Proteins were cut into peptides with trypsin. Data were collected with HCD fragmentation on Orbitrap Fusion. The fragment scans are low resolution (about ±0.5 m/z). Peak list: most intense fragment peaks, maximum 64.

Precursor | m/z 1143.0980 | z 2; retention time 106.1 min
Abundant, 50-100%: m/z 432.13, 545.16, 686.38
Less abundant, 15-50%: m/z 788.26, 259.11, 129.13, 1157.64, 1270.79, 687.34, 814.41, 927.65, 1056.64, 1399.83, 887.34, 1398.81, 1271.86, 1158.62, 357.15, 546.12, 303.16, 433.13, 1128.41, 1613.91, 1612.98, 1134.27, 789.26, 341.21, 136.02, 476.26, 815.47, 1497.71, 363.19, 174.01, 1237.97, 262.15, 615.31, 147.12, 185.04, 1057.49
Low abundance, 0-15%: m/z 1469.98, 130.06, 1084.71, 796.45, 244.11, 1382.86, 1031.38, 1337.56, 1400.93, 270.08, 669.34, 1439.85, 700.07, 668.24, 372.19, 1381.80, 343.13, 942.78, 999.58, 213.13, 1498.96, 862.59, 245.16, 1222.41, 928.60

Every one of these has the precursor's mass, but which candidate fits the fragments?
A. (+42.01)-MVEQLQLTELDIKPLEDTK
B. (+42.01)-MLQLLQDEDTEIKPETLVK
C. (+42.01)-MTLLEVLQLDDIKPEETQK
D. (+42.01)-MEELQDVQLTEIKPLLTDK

The answer is (+42.01)-MEELQDVQLTEIKPLLTDK, option D. Matched b and y ions per candidate: 5 for A, 9 for B, 3 for C and 21 for D.

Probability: 0.99
Peak labels:
  129.13 y1-H2O
  147.12 y1
  174.01 b1
  244.11 y2-H2O
  262.15 y2
  303.16 b2
  363.19 y3
  432.13 b3
  433.13 b3 M+1
  476.26 y4
  545.16 b4
  546.12 b4 M+1
  669.34 y6-NH3
  686.38 y6
  687.34 y6 M+1
  700.07 y12^2+
  788.26 b6
  789.26 b6 M+1
  796.45 y7-H2O
  814.41 y7
  815.47 y7 M+1
  887.34 b7
  927.65 y8 or y16^2+
  1056.64 y9
  1057.49 y9 M+1
  1128.41 b9
  1134.27 precursor-H2O^2+
  1157.64 y10
  1158.62 y10 M+1
  1270.79 y11
  1271.86 y11 M+1
  1381.80 y12-NH3
  1382.86 y12-NH3 M+1
  1398.81 y12
  1399.83 y12 M+1
  1612.98 y14
  1613.91 y14 M+1